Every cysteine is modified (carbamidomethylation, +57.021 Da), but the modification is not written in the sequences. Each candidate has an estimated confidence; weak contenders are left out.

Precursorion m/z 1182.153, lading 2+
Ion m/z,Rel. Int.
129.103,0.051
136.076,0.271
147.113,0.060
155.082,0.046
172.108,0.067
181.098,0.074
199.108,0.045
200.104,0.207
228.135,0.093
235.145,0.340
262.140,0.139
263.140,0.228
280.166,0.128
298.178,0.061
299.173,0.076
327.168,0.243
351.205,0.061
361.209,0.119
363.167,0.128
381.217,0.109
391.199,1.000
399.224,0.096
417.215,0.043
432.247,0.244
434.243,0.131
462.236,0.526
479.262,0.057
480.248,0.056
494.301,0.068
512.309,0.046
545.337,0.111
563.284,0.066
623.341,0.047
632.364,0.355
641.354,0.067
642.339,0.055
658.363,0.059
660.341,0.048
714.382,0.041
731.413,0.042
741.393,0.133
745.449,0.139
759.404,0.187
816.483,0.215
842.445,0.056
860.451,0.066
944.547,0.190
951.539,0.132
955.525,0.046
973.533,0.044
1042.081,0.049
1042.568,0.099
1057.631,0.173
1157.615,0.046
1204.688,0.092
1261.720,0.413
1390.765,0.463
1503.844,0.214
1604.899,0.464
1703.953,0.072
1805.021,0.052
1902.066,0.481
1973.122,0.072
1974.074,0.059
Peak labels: 147.113: y1 +K, 262.140: y2 +D, 361.209: y3 +V, 432.247: y4 +A, 545.337: y5 +L, 632.364: y6 +S, 745.449: y7 +L, 816.483: y8 +A, 944.547: y9 +Q, 1057.631: y10 +L, 1204.688: y11 +F, 1261.720: y12 +G, 1390.765: y13 +E, 1503.844: y14 +I, 1604.899: y15 +T, 1703.953: y16 +V, 1805.021: y17 +T, 1902.066: y18 +P, 951.539: y18++, 1973.122: y19 +A, 263.140: b2 +YV, 391.199: b3 +Q, 462.236: b4 +A, 660.341: b6 +PT, 759.404: b7 +V, 860.451: b8 +T, 973.533: b9 +I, 129.103: y1-H2O, 1042.081: y20-H2O++, 1042.568: y20-NH3++, 741.393: b7-H2O, 842.445: b8-H2O, 955.525: b9-H2O, 235.145: a2, 434.243: a4, 731.413: a7, 172.108: internal-QA-CO, 181.098: internal-PT-H2O, 199.108: internal-PT, 200.104: internal-QA, 228.135: internal-VQ, 280.166: internal-PTV-H2O, 298.178: internal-PTV, 299.173: internal-VQA, 399.224: internal-PTVT, 512.309: internal-PTVTI, 641.354: internal-PTVTIE, 136.076: Imm-Y
Sequences that fit:
1. YVQAPTVTIEGFLQALSLAVDK (99%)
Modifications: none; Elemental formula: C109H175N25O33; Matched intensity: 88%; Bonds covered: 20 of 21; Protein: Pachytene checkpoint protein 2 homolog (TRIP13, Q15645); Residues: 399-420; Observed mass: 2362.291 Da

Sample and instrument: The sample originates from Homo sapiens. Fragmented by HCD.